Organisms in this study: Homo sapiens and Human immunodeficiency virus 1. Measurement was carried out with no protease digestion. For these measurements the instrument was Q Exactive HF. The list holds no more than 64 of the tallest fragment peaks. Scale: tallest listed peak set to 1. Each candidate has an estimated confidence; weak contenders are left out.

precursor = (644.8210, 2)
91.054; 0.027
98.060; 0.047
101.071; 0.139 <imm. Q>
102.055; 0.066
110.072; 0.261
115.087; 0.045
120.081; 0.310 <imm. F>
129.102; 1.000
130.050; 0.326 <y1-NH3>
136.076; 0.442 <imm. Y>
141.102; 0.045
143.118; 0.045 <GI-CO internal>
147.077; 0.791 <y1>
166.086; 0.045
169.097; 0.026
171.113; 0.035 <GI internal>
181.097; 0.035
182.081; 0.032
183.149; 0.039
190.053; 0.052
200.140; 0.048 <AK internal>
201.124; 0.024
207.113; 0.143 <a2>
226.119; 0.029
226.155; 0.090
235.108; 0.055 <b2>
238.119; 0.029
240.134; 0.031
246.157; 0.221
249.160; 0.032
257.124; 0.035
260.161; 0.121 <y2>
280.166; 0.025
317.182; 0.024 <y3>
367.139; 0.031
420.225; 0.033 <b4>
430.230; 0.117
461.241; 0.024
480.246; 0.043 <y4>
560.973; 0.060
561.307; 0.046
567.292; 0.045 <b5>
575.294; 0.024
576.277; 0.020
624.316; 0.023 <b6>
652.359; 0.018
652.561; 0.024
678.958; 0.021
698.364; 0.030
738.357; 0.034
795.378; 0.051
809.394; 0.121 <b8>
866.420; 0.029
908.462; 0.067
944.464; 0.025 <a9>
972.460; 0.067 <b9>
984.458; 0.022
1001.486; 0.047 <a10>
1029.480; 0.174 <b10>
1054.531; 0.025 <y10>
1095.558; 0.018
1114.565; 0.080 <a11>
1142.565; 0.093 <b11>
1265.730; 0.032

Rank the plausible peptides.
* YAKGFGGQYGIQ - firm

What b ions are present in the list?
b2, b4, b5, b6, b8, b9, b10 and b11.

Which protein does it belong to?
Hematopoietic lineage cell-specific protein (HCLS1, P14317, Homo sapiens), residues 190 to 201.